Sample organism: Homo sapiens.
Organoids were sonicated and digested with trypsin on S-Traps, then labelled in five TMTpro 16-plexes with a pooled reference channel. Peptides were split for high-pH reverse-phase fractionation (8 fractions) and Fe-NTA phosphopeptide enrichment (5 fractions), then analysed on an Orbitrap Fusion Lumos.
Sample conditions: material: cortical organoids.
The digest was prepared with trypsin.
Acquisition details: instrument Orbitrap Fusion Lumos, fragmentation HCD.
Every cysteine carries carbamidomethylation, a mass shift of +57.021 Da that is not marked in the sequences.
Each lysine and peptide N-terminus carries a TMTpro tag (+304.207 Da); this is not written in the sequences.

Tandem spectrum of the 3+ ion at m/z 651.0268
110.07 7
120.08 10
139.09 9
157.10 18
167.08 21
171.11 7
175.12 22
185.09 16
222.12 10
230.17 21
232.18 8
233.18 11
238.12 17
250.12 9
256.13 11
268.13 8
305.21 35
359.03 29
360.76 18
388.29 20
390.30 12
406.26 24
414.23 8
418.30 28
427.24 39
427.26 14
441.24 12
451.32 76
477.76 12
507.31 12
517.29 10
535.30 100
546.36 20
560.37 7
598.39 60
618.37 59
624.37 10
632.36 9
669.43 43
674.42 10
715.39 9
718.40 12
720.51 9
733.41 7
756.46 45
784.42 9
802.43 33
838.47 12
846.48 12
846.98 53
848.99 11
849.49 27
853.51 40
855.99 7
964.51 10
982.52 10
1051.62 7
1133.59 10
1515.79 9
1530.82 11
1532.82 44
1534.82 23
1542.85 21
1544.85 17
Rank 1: IQQQFS(ph)DLKR (99%)
Modifications: phosphorylation on S6
Elemental formula: C71[13C]14H142N19[15N]4O26P
Calculated mass: 1950.0585 Da
Matched intensity: 19%
Backbone bonds with an ion: 5 of 9
Source protein: Pre-mRNA-processing factor 6 (PRPF6, O94906)
Protein's organism: Homo sapiens
Measured neutral mass: 1950.059 Da
Annotated peaks:
110.07 7 ?
120.08 10 imm. F
139.09 9 ?
157.10 18 ?
167.08 21 ?
171.11 7 ?
175.12 22 y1
185.09 16 ?
222.12 10 ?
230.17 21 ?
232.18 8 ?
233.18 11 ?
238.12 17 ?
250.12 9 ?
256.13 11 ?
268.13 8 ?
305.21 35 whole tag
359.03 29 ?
360.76 18 y3++
388.29 20 ?
390.30 12 a1
406.26 24 ?
414.23 8 ?
418.30 28 b1
427.24 39 ?
427.26 14 ?
441.24 12 ?
451.32 76 ?
477.76 12 ?
507.31 12 ?
517.29 10 ?
535.30 100 ?
546.36 20 b2
560.37 7 ?
598.39 60 ?
618.37 59 precursor-H3PO4+++
624.37 10 ?
632.36 9 ?
669.43 43 ?
674.42 10 b3
715.39 9 ?
718.40 12 y9-H3PO4++
720.51 9 y3
733.41 7 ?
756.46 45 ?
784.42 9 ?
802.43 33 ?
838.47 12 ?
846.48 12 ?
846.98 53 ?
848.99 11 ?
849.49 27 ?
853.51 40 ?
855.99 7 ?
964.51 10 ?
982.52 10 ?
1051.62 7 y6-H3PO4
1133.59 10 b7-H3PO4
1515.79 9 ?
1530.82 11 ?
1532.82 44 ?
1534.82 23 ?
1542.85 21 ?
1544.85 17 ?